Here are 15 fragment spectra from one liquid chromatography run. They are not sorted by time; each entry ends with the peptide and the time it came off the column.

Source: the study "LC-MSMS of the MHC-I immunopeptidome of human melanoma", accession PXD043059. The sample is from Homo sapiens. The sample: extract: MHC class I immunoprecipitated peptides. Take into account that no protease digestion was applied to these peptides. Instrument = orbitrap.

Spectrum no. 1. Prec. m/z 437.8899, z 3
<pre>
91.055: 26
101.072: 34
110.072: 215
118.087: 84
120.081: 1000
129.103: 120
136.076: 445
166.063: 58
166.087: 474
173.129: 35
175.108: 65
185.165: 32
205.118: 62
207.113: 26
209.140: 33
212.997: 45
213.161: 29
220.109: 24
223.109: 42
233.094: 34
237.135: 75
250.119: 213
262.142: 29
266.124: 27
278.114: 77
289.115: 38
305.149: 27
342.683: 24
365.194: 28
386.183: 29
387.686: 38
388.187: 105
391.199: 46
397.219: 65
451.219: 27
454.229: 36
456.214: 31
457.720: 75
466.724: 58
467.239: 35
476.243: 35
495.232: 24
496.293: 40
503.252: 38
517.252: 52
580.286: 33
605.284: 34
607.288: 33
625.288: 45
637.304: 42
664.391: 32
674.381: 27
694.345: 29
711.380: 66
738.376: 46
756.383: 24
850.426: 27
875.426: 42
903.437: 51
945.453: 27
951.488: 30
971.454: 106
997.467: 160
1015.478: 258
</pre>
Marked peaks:
| m/z | ion |
|---|---|
| 166.09 | y1 +F |
| 278.11 | b2 +NY |
| 391.20 | b3 +L |
| 342.68 | b5++ +HR |
| 466.72 | b7++ +M(ox)T |
| 517.25 | b8++ +T |
| 457.72 | b7-H2O++ |
| 1015.48 | b8-H2O |
| 250.12 | a2 |
| 110.07 | imm. H |
| 120.08 | imm. F |
| 136.08 | imm. Y |
Putative IDs:
- NYLHRM(ox)TTLF (firm, 99%)
Elution time: 58.6 minutes

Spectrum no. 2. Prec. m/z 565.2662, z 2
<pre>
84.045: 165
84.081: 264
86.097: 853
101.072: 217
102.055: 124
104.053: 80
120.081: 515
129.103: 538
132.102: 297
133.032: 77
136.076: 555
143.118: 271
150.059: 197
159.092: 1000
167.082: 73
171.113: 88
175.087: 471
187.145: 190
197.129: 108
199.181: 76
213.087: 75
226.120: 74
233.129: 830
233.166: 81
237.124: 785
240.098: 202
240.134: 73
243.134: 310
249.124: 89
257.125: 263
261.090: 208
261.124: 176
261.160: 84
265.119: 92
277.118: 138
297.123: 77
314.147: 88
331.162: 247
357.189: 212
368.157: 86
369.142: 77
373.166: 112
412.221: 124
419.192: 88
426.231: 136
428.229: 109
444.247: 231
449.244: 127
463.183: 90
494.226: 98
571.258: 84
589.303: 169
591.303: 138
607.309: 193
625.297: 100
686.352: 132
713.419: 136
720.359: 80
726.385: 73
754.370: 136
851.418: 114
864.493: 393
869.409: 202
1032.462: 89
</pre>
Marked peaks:
| m/z | ion |
|---|---|
| 150.06 | y1 +M |
| 869.41 | y7 |
| 261.12 | b2 +PY |
| 463.18 | b4 +SD |
| 261.09 | y2-H2O |
| 686.35 | b6-H2O |
| 233.13 | a2 |
| 331.16 | int SDK |
| 444.25 | int SDKL |
| 494.23 | int YSDK |
| 84.05 | imm. E-H2O |
| 84.08 | imm. K-NH3 |
| 86.10 | imm. L/I |
| 102.06 | imm. E |
| 104.05 | imm. M |
| 120.08 | imm. F |
| 136.08 | imm. Y |
Putative IDs:
- PYSDKLFEM (firm, 99%)
Elution time: 74.9 minutes

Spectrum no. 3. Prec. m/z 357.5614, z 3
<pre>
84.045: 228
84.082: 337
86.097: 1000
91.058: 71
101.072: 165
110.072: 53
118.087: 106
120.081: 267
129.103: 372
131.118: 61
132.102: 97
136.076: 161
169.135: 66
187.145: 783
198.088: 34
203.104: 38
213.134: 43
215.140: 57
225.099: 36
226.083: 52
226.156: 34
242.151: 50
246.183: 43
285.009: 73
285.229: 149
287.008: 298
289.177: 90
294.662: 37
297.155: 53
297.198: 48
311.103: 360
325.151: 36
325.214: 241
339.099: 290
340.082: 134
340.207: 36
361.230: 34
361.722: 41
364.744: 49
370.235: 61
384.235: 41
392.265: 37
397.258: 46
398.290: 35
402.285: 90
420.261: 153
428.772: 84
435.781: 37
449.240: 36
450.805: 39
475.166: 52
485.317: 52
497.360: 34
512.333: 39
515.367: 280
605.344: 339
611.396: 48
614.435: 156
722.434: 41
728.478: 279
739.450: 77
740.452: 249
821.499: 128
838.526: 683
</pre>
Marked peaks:
| m/z | ion |
|---|---|
| 118.09 | y1 +V |
| 246.18 | y2 +K |
| 402.29 | y3 +R |
| 515.37 | y4 +L |
| 614.44 | y5 +V |
| 728.48 | y6 +N |
| 364.74 | y6++ |
| 428.77 | y7++ +Q |
| 485.32 | y8++ +L |
| 215.14 | b2 +TL |
| 497.36 | y4-H2O |
| 420.26 | y7-NH3++ |
| 187.15 | a2 |
| 398.29 | int LRK |
| 84.05 | imm. Q-NH3 |
| 84.08 | imm. K-NH3 |
| 86.10 | imm. L/I |
| 101.07 | imm. Q |
Putative IDs:
- TLQNVLRKV (firm, 99%)
Elution time: 54.9 minutes

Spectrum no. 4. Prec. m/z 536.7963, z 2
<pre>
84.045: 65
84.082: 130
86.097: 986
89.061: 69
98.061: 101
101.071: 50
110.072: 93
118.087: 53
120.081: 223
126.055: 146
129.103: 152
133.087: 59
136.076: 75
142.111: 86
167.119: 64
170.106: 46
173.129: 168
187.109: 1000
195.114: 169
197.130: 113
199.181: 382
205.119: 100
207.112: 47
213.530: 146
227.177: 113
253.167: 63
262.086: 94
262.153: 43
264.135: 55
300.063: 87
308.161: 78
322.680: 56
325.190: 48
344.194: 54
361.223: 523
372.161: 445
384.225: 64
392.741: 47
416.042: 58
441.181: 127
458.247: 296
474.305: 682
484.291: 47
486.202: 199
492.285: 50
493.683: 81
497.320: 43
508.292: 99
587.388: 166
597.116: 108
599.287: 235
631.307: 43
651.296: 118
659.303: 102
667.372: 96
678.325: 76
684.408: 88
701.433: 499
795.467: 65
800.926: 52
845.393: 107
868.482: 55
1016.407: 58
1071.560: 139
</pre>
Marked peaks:
| m/z | ion |
|---|---|
| 118.09 | y1 +V |
| 205.12 | y2 +S |
| 361.22 | y3 +R |
| 474.31 | y4 +I |
| 587.39 | y5 +L |
| 701.43 | y6 +N |
| 372.16 | b3 +(pyro)-QLM(ox) |
| 486.20 | b4 +N |
| 599.29 | b5 +L |
| 868.48 | b7 +IR |
| 187.11 | y2-H2O |
| 344.19 | y3-NH3 |
| 684.41 | y6-NH3 |
| 207.11 | b2-H2O |
| 308.16 | b3-CH4SO |
| 84.05 | a1 |
| 197.13 | a2 |
| 199.18 | int LI-CO |
| 227.18 | int LI |
| 262.09 | int M(ox)N |
| 497.32 | int NLIR |
| 86.10 | imm. L/I |
| 101.07 | imm. Q |
Putative IDs:
- (pyro)-QLM(ox)NLIRSV (firm, 99%)
Elution time: 96.2 minutes

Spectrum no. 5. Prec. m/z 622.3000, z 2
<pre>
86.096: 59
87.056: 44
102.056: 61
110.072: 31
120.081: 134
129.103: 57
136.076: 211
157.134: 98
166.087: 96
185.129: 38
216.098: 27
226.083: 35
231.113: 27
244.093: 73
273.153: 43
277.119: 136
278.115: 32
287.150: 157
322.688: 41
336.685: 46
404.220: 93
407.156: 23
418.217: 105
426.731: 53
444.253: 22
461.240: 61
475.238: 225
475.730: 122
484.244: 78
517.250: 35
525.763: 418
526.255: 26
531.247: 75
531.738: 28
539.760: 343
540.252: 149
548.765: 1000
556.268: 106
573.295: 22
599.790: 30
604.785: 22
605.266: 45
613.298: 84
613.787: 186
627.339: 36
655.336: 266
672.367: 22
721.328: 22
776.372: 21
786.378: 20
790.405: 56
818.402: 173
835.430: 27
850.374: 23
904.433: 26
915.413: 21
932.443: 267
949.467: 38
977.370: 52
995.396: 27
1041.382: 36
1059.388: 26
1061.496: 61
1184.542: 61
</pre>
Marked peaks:
| m/z | ion |
|---|---|
| 166.09 | y1 +F |
| 444.25 | b3 +RRM |
| 573.30 | b4 +E |
| 287.15 | b4++ |
| 672.37 | b5 +V |
| 336.69 | b5++ |
| 835.43 | b6 +Y |
| 418.22 | b6++ |
| 949.47 | b7 +N |
| 475.24 | b7++ |
| 539.76 | b8++ +E |
| 277.12 | y2-H2O |
| 556.27 | b4-NH3 |
| 655.34 | b5-NH3 |
| 818.40 | b6-NH3 |
| 932.44 | b7-NH3 |
| 1061.50 | b8-NH3 |
| 531.25 | b8-NH3++ |
| 613.30 | p-H2O++ |
| 613.79 | p-NH3++ |
| 216.10 | int NE-CO |
| 226.08 | int NE-H2O |
| 244.09 | int NE |
| 278.12 | int YN |
| 407.16 | int YNE |
| 87.06 | imm. N |
| 102.06 | imm. E |
| 120.08 | imm. F |
| 136.08 | imm. Y |
Putative IDs:
- RRMEVYNEF (firm, 99%)
Elution time: 51.5 minutes

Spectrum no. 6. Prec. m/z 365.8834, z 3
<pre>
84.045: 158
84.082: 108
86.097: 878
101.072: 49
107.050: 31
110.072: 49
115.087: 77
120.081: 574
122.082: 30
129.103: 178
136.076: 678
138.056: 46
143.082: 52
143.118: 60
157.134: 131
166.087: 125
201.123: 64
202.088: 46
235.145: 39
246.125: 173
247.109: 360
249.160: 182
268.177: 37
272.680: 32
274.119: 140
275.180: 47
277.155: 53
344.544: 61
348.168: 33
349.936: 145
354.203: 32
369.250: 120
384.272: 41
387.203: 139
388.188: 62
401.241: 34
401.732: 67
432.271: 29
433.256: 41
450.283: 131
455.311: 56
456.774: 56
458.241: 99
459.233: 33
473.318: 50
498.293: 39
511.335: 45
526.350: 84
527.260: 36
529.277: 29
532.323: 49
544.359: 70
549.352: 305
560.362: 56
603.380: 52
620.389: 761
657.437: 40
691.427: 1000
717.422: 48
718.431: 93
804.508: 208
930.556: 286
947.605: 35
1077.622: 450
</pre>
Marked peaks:
| m/z | ion |
|---|---|
| 166.09 | y1 +F |
| 450.28 | y3 +RK |
| 549.35 | y4 +V |
| 275.18 | y4++ |
| 620.39 | y5 +A |
| 691.43 | y6 +A |
| 804.51 | y7 +L |
| 401.73 | b7++ |
| 930.56 | b8 +K |
| 277.16 | y2-NH3 |
| 432.27 | y3-H2O |
| 433.26 | y3-NH3 |
| 532.32 | y4-NH3 |
| 274.12 | b2-H2O |
| 387.20 | b3-H2O |
| 388.19 | b3-NH3 |
| 458.24 | b4-H2O |
| 529.28 | b5-H2O |
| 456.77 | b8-H2O++ |
| 101.07 | a1 |
| 115.09 | int AA-CO |
| 143.08 | int AA |
| 384.27 | int VRK |
| 455.31 | int AVRK |
| 84.05 | imm. Q-NH3 |
| 84.08 | imm. K-NH3 |
| 86.10 | imm. L/I |
| 120.08 | imm. F |
| 136.08 | imm. Y |
Putative IDs:
- QYLAAVRKF (firm, 99%)
Elution time: 53.8 minutes

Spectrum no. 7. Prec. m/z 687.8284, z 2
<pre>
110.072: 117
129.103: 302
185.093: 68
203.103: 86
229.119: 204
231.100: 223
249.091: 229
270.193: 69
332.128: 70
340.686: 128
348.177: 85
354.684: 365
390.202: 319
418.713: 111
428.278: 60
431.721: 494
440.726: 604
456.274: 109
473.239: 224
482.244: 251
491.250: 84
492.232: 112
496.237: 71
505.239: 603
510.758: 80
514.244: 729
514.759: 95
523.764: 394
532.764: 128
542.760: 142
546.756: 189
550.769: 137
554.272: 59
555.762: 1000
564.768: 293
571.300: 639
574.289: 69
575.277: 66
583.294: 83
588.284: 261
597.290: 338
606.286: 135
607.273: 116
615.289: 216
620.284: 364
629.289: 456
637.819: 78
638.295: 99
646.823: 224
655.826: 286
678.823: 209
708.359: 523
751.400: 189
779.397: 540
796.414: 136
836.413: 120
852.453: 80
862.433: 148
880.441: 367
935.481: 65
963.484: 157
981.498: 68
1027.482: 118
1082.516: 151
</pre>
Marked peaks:
| m/z | ion |
|---|---|
| 348.18 | y3 +TEV |
| 270.19 | b2 +RL |
| 456.27 | b3 +W |
| 571.30 | b4 +D |
| 708.36 | b5 +H |
| 354.68 | b5++ |
| 779.40 | b6 +A |
| 390.20 | b6++ |
| 880.44 | b7 +T |
| 440.73 | b7++ |
| 1027.48 | b8 +M(ox) |
| 514.24 | b8++ |
| 564.77 | b9++ +T |
| 629.29 | b10++ +E |
| 229.12 | y2-H2O |
| 554.27 | b4-NH3 |
| 862.43 | b7-H2O |
| 431.72 | b7-H2O++ |
| 963.48 | b8-CH4SO |
| 505.24 | b8-H2O++ |
| 555.76 | b9-H2O++ |
| 620.28 | b10-H2O++ |
| 428.28 | a3 |
| 751.40 | a6 |
| 852.45 | a7 |
| 655.83 | p-CH4SO++ |
| 678.82 | p-H2O++ |
| 203.10 | int TE-CO |
| 231.10 | int TE |
| 249.09 | int TM(ox) |
| 110.07 | imm. H |
Putative IDs:
- RLWDHATM(ox)TEV (firm, 99%)
Elution time: 51.4 minutes

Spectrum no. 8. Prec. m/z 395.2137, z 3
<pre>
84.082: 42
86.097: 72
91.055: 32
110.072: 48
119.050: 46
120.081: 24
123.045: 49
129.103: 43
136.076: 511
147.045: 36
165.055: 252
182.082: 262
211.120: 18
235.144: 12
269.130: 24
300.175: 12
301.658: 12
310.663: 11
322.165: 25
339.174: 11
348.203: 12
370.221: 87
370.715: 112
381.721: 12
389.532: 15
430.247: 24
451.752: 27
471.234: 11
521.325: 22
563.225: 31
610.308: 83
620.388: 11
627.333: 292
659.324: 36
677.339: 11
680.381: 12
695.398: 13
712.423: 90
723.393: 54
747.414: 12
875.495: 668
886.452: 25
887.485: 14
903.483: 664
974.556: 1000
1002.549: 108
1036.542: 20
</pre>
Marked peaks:
| m/z | ion |
|---|---|
| 182.08 | y1 +Y |
| 471.23 | b4 |
| 627.33 | b5 +R |
| 370.72 | b6++ +I |
| 903.48 | b7 +Y |
| 1002.55 | b8 +V |
| 211.12 | b2-NH3 |
| 610.31 | b5-NH3 |
| 723.39 | b6-NH3 |
| 886.45 | b7-NH3 |
| 974.56 | a8 |
| 389.53 | p-NH3+++ |
| 86.10 | imm. L/I |
| 136.08 | imm. Y |
Putative IDs:
- ARNERIYVY (firm, 99%)
Elution time: 45.1 minutes

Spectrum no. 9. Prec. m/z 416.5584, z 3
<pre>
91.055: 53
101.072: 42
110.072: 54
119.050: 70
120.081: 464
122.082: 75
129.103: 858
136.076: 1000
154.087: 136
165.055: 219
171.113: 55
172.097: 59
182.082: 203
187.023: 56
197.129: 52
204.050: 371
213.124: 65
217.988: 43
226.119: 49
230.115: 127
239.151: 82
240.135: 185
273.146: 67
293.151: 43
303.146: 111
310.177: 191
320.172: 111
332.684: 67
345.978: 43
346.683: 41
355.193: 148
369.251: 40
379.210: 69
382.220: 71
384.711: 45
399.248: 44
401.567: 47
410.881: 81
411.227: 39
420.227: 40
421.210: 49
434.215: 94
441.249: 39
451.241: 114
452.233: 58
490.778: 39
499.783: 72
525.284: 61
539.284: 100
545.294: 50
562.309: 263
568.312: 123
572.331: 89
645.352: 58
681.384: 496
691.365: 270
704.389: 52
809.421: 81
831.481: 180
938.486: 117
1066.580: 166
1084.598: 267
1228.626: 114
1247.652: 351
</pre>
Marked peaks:
| m/z | ion |
|---|---|
| 182.08 | y1 +Y |
| 310.18 | y2 +K |
| 539.28 | y4 +TQ |
| 1084.60 | y8 |
| 320.17 | b2 +YR |
| 434.22 | b3 +N |
| 562.31 | b4 +K |
| 355.19 | b5++ +F |
| 938.49 | b7 +TQ |
| 1066.58 | b8 +K |
| 293.15 | y2-NH3 |
| 420.23 | y3-H2O |
| 421.21 | y3-NH3 |
| 303.15 | b2-NH3 |
| 273.15 | b4-NH3++ |
| 691.37 | b5-H2O |
| 346.68 | b5-NH3++ |
| 525.28 | b8-NH3++ |
| 410.88 | p-NH3+++ |
| 1247.65 | p |
| 230.12 | int TQ |
| 399.25 | int RNK |
| 101.07 | imm. Q |
| 120.08 | imm. F |
| 136.08 | imm. Y |
Putative IDs:
- YRNKFTQKY (firm, 99%)
Elution time: 29.4 minutes

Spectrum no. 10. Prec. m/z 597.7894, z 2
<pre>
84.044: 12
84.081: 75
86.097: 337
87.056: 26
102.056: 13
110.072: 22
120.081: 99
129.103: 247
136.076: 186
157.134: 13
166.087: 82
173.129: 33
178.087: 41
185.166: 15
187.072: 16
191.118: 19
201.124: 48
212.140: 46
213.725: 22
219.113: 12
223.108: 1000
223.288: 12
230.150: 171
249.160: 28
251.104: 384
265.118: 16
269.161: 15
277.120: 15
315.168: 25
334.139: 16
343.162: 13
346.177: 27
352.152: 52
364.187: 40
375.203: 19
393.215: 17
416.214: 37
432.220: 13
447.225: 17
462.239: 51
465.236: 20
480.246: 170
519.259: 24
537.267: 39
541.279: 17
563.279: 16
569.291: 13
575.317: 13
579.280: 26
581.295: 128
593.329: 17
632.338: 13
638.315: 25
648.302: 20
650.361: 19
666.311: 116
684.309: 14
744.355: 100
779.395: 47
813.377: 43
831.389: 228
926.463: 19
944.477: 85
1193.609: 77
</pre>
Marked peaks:
| m/z | ion |
|---|---|
| 166.09 | y1 +F |
| 352.15 | y3 +GE |
| 480.25 | y4 +K |
| 581.30 | y5 +T |
| 744.36 | y6 +Y |
| 831.39 | y7 +S |
| 944.48 | y8 +I |
| 251.10 | b2 +SY |
| 364.19 | b3 +I |
| 277.12 | y2-H2O |
| 334.14 | y3-H2O |
| 462.24 | y4-H2O |
| 563.28 | y5-H2O |
| 813.38 | y7-H2O |
| 926.46 | y8-H2O |
| 346.18 | b3-H2O |
| 223.11 | a2 |
| 173.13 | int IS-CO |
| 187.07 | int GE |
| 201.12 | int IS |
| 212.14 | int TK-H2O |
| 230.15 | int TK |
| 265.12 | int YT |
| 315.17 | int KGE |
| 375.20 | int YTK-H2O |
| 393.22 | int YTK |
| 416.21 | int TKGE |
| 465.24 | int ISYT |
| 84.04 | imm. E-H2O |
| 84.08 | imm. K-NH3 |
| 86.10 | imm. L/I |
| 102.06 | imm. E |
| 120.08 | imm. F |
| 136.08 | imm. Y |
Putative IDs:
- SYISYTKGEF (firm, 99%)
Elution time: 62.9 minutes

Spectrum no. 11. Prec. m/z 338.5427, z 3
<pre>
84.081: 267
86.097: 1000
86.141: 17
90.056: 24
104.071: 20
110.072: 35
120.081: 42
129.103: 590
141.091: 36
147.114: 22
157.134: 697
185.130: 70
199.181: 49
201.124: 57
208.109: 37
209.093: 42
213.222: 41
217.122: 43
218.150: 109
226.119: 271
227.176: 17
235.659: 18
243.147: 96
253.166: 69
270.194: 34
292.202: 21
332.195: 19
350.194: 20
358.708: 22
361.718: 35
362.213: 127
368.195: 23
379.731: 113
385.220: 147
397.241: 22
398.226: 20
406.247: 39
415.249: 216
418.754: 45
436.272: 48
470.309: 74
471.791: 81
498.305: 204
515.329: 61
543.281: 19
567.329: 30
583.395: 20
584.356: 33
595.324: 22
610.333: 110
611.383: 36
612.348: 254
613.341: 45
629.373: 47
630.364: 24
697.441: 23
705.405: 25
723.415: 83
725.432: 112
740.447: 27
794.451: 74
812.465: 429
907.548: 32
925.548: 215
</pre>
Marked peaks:
| m/z | ion |
|---|---|
| 90.06 | y1 +A |
| 218.15 | y2 +K |
| 332.20 | y3 +N |
| 358.71 | y6++ +RDL |
| 415.25 | y7++ +L |
| 471.79 | y8++ +L |
| 185.13 | b2 +AL |
| 201.12 | y2-NH3 |
| 543.28 | y5-NH3 |
| 350.19 | y6-NH3++ |
| 812.47 | y7-NH3 |
| 406.25 | y7-H2O++ |
| 925.55 | y8-NH3 |
| 907.55 | b8-NH3 |
| 157.13 | a2 |
| 199.18 | int LL-CO |
| 227.18 | int LL |
| 243.15 | int NK |
| 270.19 | int LR |
| 385.22 | int LRD |
| 498.31 | int LLRD |
| 84.08 | imm. K-NH3 |
| 86.10 | imm. L/I |
Putative IDs:
- ALLRDLNKA (firm, 99%)
Elution time: 46.6 minutes

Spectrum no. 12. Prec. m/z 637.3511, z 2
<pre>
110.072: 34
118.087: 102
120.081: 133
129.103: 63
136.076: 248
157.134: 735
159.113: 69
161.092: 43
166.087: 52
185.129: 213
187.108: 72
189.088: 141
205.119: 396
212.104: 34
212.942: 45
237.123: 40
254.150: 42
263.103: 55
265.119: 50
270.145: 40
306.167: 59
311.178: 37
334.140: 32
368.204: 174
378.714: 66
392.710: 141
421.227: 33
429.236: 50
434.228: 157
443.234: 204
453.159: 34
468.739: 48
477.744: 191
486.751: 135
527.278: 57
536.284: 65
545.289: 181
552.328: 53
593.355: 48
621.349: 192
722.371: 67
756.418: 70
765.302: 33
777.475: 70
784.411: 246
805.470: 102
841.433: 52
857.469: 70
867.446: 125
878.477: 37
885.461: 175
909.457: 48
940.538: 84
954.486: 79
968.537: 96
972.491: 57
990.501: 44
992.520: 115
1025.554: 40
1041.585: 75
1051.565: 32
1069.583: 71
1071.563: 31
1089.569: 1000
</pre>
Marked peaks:
| m/z | ion |
|---|---|
| 118.09 | y1 +V |
| 205.12 | y2 +S |
| 306.17 | y3 +T |
| 722.37 | y7 |
| 878.48 | y8 +R |
| 992.52 | y9 +N |
| 1089.57 | y10 +P |
| 545.29 | y10++ |
| 185.13 | b2 +AL |
| 552.33 | b5 +PNR |
| 805.47 | b8 +PGV |
| 968.54 | b9 +Y |
| 1069.58 | b10 +T |
| 187.11 | y2-H2O |
| 1071.56 | y10-H2O |
| 536.28 | y10-H2O++ |
| 1051.57 | b10-H2O |
| 157.13 | a2 |
| 777.48 | a8 |
| 940.54 | a9 |
| 1041.59 | a10 |
| 161.09 | int TS-CO |
| 189.09 | int TS |
| 212.10 | int PN |
| 237.12 | int YT-CO |
| 254.15 | int PGV |
| 265.12 | int YT |
| 368.20 | int PNR |
| 621.35 | int PNRPGV |
| 136.08 | imm. Y |
Putative IDs:
- ALPNRPGVYTSV (firm, 99%)
Elution time: 57.6 minutes

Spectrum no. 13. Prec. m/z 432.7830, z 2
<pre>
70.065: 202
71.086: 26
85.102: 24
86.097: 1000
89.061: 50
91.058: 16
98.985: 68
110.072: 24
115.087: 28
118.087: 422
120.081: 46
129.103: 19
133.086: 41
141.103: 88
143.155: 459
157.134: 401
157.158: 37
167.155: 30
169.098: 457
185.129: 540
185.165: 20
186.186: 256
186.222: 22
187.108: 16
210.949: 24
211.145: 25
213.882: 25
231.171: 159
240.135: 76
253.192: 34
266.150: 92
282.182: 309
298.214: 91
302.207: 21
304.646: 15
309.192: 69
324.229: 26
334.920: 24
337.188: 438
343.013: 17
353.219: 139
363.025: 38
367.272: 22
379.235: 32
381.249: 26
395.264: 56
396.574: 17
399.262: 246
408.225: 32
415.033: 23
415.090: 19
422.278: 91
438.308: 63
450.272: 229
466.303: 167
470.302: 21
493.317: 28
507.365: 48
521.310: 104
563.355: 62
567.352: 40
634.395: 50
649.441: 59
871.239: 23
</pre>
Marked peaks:
| m/z | ion |
|---|---|
| 118.09 | y1 +V |
| 231.17 | y2 +L |
| 302.21 | y3 +A |
| 399.26 | y4 +P |
| 470.30 | y5 +A |
| 567.35 | y6 +P |
| 185.13 | b2 +AL |
| 298.21 | b3 +L |
| 395.26 | b4 +P |
| 466.30 | b5 +A |
| 563.36 | b6 +P |
| 634.40 | b7 +A |
| 381.25 | y4-H2O |
| 157.13 | a2 |
| 367.27 | a4 |
| 438.31 | a5 |
| 141.10 | int PA-CO |
| 169.10 | int PA |
| 211.15 | int LP |
| 240.14 | int APA |
| 266.15 | int PAP |
| 282.18 | int LPA |
| 324.23 | int LLP |
| 337.19 | int PAPA |
| 353.22 | int APAL |
| 379.24 | int LPAP |
| 450.27 | int PAPAL |
| 70.07 | imm. P |
| 86.10 | imm. L/I |
Putative IDs:
- ALLPAPALV (firm, 99%)
Elution time: 96.9 minutes

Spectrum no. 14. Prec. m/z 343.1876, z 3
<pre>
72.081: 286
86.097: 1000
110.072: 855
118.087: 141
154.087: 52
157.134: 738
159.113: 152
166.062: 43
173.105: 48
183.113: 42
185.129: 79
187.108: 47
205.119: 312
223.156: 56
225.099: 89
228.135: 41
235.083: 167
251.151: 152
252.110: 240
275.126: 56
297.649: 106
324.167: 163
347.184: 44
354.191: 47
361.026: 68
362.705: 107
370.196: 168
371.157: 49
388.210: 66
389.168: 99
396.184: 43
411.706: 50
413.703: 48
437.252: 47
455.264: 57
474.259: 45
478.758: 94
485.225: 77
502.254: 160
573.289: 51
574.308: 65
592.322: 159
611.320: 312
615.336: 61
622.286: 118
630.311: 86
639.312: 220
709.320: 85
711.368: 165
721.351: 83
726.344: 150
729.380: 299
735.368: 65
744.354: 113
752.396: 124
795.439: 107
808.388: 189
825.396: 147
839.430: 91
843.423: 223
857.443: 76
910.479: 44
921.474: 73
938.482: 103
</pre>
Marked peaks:
| m/z | ion |
|---|---|
| 118.09 | y1 +V |
| 205.12 | y2 +S |
| 455.26 | y4 +IH |
| 228.14 | y4++ |
| 592.32 | y5 +H |
| 729.38 | y6 +H |
| 843.42 | y7 +N |
| 478.76 | y8++ +L |
| 185.13 | b2 +AL |
| 573.29 | b5 +NHH |
| 187.11 | y2-H2O |
| 324.17 | y3-H2O |
| 437.25 | y4-H2O |
| 574.31 | y5-H2O |
| 711.37 | y6-H2O |
| 413.70 | y7-NH3++ |
| 157.13 | a2 |
| 223.16 | int HI-CO |
| 225.10 | int HS |
| 251.15 | int HI |
| 252.11 | int NH |
| 275.13 | int HH |
| 388.21 | int HHI |
| 389.17 | int NHH |
| 502.25 | int LNHH |
| 72.08 | imm. V |
| 86.10 | imm. L/I |
| 110.07 | imm. H |
Putative IDs:
- ALNHHIHSV (firm, 99%)
Elution time: 24.4 minutes

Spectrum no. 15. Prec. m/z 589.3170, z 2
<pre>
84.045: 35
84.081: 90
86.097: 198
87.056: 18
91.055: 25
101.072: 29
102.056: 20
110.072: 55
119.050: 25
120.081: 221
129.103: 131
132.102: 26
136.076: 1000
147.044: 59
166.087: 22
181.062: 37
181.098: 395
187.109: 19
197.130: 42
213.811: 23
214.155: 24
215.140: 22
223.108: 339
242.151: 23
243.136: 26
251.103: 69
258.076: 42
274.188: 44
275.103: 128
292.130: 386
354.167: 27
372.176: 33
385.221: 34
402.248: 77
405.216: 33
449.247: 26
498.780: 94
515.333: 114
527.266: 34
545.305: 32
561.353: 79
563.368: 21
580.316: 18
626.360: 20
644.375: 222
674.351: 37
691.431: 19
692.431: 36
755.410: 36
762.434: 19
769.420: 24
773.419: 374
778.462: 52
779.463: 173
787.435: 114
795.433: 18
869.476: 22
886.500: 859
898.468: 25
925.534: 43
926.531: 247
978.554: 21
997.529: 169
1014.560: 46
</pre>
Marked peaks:
| m/z | ion |
|---|---|
| 274.19 | y2 +RV |
| 402.25 | y3 +Q |
| 515.33 | y4 +I |
| 644.38 | y5 +E |
| 773.42 | y6 +E |
| 886.50 | y7 +L |
| 1014.56 | y8 +Q |
| 292.13 | b2 +YQ |
| 405.22 | b3 +L |
| 385.22 | y3-NH3 |
| 626.36 | y5-H2O |
| 755.41 | y6-H2O |
| 869.48 | y7-NH3 |
| 997.53 | y8-NH3 |
| 498.78 | y8-H2O++ |
| 275.10 | b2-NH3 |
| 580.32 | p-H2O++ |
| 214.16 | int QL-CO |
| 215.14 | int LE-CO |
| 242.15 | int QL |
| 243.14 | int LE |
| 354.17 | int LEE-H2O |
| 372.18 | int LEE |
| 84.05 | imm. E-H2O |
| 86.10 | imm. L/I |
| 101.07 | imm. Q |
| 102.06 | imm. E |
| 136.08 | imm. Y |
Putative IDs:
- YQLEEIQRV (firm, 99%)
Elution time: 62.5 minutes